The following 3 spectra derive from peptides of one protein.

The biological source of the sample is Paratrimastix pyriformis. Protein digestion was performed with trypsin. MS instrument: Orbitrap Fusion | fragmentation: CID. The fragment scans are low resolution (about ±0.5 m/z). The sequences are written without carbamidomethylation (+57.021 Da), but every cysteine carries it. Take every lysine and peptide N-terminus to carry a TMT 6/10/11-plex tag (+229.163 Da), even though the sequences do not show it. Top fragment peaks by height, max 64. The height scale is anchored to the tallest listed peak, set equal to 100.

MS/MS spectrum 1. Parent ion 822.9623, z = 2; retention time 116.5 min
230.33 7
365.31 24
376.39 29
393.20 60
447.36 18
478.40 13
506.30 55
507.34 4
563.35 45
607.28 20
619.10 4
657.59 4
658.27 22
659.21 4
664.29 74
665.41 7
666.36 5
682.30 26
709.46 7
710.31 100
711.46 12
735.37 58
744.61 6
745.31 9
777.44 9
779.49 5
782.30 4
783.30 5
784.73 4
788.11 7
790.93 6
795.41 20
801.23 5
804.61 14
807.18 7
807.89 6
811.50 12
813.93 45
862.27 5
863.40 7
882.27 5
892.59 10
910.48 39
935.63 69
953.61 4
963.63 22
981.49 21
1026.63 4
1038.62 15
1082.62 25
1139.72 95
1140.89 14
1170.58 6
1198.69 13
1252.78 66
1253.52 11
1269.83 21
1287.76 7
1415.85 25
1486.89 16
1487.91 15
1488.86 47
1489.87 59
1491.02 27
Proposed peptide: YLGFLSAGCAK (confident)
Peak annotations: [(365.31, "a1"), (376.39, "y1"), (393.20, "b1"), (447.36, "y2"), (478.40, "a2"), (506.30, "b2"), (507.34, "b2 13C"), (563.35, "b3"), (607.28, "y3"), (664.29, "y4"), (665.41, "y4 13C"), (682.30, "a4"), (710.31, "b4"), (711.46, "b4 13C"), (735.37, "y5"), (795.41, "a5"), (813.93, "parent-H2O++"), (892.59, "b6-H2O"), (910.48, "b6"), (935.63, "y7"), (953.61, "a7"), (963.63, "b7-H2O"), (981.49, "b7"), (1038.62, "b8"), (1082.62, "y8"), (1139.72, "y9"), (1140.89, "y9 13C"), (1170.58, "a9"), (1198.69, "b9"), (1252.78, "y10"), (1269.83, "b10")]

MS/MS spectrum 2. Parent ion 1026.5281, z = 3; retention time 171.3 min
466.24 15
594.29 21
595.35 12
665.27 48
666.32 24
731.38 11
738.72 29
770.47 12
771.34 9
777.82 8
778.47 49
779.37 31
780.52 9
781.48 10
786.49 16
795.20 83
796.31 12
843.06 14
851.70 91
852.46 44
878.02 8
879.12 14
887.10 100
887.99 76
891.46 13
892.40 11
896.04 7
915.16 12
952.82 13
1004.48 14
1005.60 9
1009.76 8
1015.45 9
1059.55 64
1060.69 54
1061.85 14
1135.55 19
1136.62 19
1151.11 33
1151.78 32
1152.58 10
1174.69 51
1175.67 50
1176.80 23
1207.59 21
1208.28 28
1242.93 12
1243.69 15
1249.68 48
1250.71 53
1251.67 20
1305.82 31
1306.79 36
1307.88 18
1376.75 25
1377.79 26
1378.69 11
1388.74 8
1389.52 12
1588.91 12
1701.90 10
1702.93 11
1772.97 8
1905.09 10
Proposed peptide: ISAETSWMNPELLAMDPAILAQYQR (confident)
Peak annotations: [(466.24, "y3"), (594.29, "y4"), (665.27, "y5"), (666.32, "y5 13C"), (731.38, "b5"), (778.47, "y6"), (779.37, "y6 13C"), (795.20, "b12++"), (851.70, "b13++"), (878.02, "b14-H2O++"), (887.10, "b14++"), (891.46, "y7"), (915.16, "y16++"), (952.82, "b15++"), (1004.48, "b7"), (1005.60, "b7 13C"), (1059.55, "y9"), (1060.69, "y9 13C"), (1135.55, "b8"), (1174.69, "y10"), (1207.59, "b20++"), (1242.93, "b21++"), (1249.68, "b9"), (1305.82, "y11"), (1306.79, "b22++"), (1376.75, "y12"), (1377.79, "y12 13C"), (1588.91, "b12"), (1701.90, "b13"), (1702.93, "b13 13C"), (1772.97, "b14")]

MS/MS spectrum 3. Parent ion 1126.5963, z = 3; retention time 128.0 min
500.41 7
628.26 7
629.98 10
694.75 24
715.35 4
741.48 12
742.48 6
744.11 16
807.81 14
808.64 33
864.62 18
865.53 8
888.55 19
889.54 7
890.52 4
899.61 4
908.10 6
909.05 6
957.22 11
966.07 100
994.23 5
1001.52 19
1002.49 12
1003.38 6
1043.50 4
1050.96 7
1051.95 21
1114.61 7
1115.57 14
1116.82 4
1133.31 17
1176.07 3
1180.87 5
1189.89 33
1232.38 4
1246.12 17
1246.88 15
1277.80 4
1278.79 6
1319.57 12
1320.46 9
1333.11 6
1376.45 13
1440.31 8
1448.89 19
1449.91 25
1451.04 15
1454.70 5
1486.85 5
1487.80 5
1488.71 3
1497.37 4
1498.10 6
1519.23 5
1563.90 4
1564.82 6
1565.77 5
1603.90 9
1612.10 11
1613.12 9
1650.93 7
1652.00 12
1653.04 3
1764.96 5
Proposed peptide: IENEKGEEVQLSDGNYILFLQNPNR (confident)
Peak annotations: [(500.41, "y4"), (628.26, "y5"), (629.98, "b7++"), (694.75, "b8++"), (715.35, "b4"), (741.48, "y6"), (742.48, "y6 13C"), (744.11, "b9++"), (807.81, "b10++"), (864.62, "b11++"), (888.55, "y7"), (889.54, "y7 13C"), (908.10, "b12++"), (994.23, "b14++"), (1001.52, "y8"), (1002.49, "y8 13C"), (1051.95, "y18-H2O++ or y18-NH3++"), (1114.61, "y9"), (1246.12, "b18++"), (1277.80, "y10"), (1319.57, "b19++"), (1448.89, "y12"), (1486.85, "b9"), (1487.80, "b9 13C"), (1563.90, "y13"), (1650.93, "y14")]

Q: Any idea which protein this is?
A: Oligoendopeptidase F (PAPYR_8097, A0ABQ8UG04).

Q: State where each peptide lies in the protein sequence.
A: ISAETSWMNPELLAMDPAILAQYQR (103-127), IENEKGEEVQLSDGNYILFLQNPNR (184-208), YLGFLSAGCAK (579-589).

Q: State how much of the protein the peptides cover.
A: The sequence coverage is 61 of 629 residues, equal to 10%.